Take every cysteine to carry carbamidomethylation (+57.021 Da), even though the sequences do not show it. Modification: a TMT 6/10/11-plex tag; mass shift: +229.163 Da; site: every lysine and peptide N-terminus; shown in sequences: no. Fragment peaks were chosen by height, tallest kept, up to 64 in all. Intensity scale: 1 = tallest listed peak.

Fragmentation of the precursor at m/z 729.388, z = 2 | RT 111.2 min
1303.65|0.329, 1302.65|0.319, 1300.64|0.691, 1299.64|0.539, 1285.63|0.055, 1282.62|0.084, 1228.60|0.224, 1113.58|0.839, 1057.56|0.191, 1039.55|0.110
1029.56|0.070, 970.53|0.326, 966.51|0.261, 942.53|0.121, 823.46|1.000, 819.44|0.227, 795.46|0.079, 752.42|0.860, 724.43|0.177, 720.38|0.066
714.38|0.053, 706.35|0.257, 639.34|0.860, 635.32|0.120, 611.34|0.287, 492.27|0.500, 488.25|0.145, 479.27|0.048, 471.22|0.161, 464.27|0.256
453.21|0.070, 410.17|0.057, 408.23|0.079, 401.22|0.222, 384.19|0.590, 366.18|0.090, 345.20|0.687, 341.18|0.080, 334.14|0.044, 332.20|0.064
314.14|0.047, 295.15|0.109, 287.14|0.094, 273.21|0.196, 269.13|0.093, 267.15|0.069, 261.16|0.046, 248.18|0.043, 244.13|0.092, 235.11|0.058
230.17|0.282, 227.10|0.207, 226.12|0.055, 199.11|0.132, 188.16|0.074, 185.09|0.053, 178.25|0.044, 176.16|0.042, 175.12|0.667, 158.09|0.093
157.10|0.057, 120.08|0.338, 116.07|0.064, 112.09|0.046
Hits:
  DFFLAFSPER, very strong, 99%
Mods: only the fixed ones
Explained intensity: 77%
Cleavages seen: 8 of 9
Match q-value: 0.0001
Species: Desulfitobacterium hafniense
Neutral mass: 1456.761 Da
Ions assigned:
  175.12 y1
  401.22 y3
  488.25 y4
  635.32 y5
  706.35 y6
  819.44 y7
  966.51 y8
  1113.58 y9
  345.20 b1
  492.27 b2
  639.34 b3
  752.42 b4
  823.46 b5
  970.53 b6
  1057.56 b7
  158.09 y1-NH3
  287.14 y2-NH3
  384.19 y3-NH3
  471.22 y4-NH3
  1039.55 b7-H2O
  464.27 a2
  611.34 a3
  724.43 a4
  795.46 a5
  942.53 a6
  1029.56 a7
  720.38 precursor-H2O++
  157.10 internal-SP-CO
  185.09 internal-SP
  199.11 internal-PE-CO
  227.10 internal-PE
  235.11 internal-FS
  261.16 internal-FL
  267.15 internal-FF-CO
  295.15 internal-FF
  314.14 internal-SPE
  332.20 internal-FLA
  408.23 internal-FFL
  479.27 internal-FFLA
  112.09 imm R-NH3
  120.08 imm F
  230.17 whole tag

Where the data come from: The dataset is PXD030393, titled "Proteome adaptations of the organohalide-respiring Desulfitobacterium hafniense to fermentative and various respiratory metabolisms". The sample analysed here came from Desulfitobacterium hafniense DCB-2. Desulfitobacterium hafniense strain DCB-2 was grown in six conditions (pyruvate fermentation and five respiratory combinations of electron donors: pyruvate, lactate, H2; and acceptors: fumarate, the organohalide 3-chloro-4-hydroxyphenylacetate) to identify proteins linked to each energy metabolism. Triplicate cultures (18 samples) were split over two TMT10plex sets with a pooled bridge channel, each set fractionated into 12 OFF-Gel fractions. Experimental condition: strain: DCB-2; material: cells; extract: OFF-Gel peptide fraction; fraction: 01. Protease for the digest: trypsin. Fragmentation by HCD; spectra measured on Orbitrap Fusion Lumos.